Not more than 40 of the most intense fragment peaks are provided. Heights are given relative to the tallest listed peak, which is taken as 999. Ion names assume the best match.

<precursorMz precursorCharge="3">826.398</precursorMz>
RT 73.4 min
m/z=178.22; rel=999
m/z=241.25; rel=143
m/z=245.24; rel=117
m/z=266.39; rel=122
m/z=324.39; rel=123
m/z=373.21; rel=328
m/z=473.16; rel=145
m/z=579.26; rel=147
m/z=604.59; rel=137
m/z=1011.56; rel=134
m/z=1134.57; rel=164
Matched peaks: {"y3": 373.21, "y10": 1134.57, "b10^2": 579.26}
Sequence: GGK[+114.0429]FHMVDGNVSGEFTDLVPEK
Conf.: weak
Measured neutral mass: 2476.172 Da

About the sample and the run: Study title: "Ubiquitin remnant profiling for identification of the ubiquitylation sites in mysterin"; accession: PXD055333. The analysed material came from Homo sapiens. Cleavage enzyme: trypsin. Note that the data were acquired on Orbitrap Fusion Lumos with HCD fragmentation.